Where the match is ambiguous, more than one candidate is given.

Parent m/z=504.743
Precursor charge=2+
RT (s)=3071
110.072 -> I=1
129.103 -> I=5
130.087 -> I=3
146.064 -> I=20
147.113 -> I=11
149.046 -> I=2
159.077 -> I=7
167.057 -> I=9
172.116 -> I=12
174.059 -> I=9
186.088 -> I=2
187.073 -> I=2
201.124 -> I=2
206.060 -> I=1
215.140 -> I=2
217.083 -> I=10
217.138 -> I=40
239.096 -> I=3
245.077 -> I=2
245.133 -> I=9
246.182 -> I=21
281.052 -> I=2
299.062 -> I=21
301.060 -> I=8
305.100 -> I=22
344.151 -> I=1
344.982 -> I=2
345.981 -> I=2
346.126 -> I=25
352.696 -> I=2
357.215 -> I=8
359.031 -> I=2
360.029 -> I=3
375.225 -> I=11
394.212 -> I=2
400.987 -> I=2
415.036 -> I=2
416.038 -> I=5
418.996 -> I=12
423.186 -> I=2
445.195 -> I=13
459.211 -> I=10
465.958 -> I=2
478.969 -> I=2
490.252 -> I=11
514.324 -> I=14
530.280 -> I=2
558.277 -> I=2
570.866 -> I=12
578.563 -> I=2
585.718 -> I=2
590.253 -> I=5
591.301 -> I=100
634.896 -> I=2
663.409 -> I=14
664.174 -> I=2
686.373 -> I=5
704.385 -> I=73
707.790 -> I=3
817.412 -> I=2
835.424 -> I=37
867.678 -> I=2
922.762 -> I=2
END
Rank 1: (+42.01)-MMITDEVK [0.99]
Modified residues: acetylation on the N-terminus
Elemental formula: C42H73N9O15S2
Calculated monoisotopic mass: 1007.4668 Da
Intensity explained: 72%
Protein: Coiled-coil domain-containing protein 183 (CCDC183, Q5T5S1)
Residues: 215-222
Neutral mass: 1007.471 Da
What each peak is:
y1-H2O	129.103
y1-NH3	130.087
a1	146.064
y1	147.113
b1	174.059
int(IT)	215.140
int(TD)	217.083
int(MI-CO)	217.138
int(DE)	245.077
int(MI)	245.133
y2	246.182
b2	305.100
int(TDE)	346.126
y6++	352.696
y3-H2O	357.215
y3	375.225
int(TDEV)	445.195
int(ITDE)	459.211
y4	490.252
y5	591.301
y6-H2O	686.373
y6	704.385
y7-H2O	817.412
y7	835.424

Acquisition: organism=Homo sapiens. Fragmentation by HCD.